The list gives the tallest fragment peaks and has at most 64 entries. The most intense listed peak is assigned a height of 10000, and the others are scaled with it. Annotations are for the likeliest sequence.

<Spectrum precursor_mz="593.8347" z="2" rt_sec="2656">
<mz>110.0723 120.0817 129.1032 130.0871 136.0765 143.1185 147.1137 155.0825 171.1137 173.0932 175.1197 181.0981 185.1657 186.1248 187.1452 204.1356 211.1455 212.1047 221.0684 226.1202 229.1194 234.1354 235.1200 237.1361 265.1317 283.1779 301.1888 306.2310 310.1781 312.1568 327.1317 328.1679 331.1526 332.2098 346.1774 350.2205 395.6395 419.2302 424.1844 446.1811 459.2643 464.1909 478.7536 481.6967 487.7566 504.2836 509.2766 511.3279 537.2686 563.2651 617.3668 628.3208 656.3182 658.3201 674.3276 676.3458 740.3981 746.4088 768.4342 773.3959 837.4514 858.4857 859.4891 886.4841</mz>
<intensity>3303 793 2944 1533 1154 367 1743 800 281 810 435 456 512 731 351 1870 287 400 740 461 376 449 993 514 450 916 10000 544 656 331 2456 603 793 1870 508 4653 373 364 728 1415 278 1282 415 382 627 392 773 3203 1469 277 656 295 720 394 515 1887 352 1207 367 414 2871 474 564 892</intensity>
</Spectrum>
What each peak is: y1 at 147.1137, y2 at 204.1356, y3 at 301.1888, y5 at 511.3279, y7 at 740.3981, y8 at 837.4514, y8^2 at 419.2302, y9^2 at 487.7566, b3 at 350.2205, b6 at 676.3458, b7 at 773.3959, b8 at 886.4841, y1-H2O at 129.1032, y1-NH3 at 130.0871, y2-H2O at 186.1248, y3-H2O at 283.1779, y9-H2O^2 at 478.7536, b3-H2O at 332.2098, a2 at 185.1657, a8 at 858.4857, int(PG) at 155.0825, int(PL) at 211.1455, int(PN) at 212.1047, int(HP) at 235.1200, int(VH) at 237.1361, int(PND) at 327.1317, int(PNDP) at 424.1844, int(HPND) at 464.1909, int(PNDPL) at 537.2686, H immonium at 110.0723
Putative peptide: IVHPNDPLPGK (0.99)
Modifications: none; Formula: C54H87N15O15; Monoisotopic mass: 1185.6506 Da; Intensity explained: 72%; Bonds covered: 8 of 10; Taxon: Homo sapiens; Order taken from the database: I1-V2, N5-D6

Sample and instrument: The sample was taken from Homo sapiens. For these spectra the fragmentation method was HCD.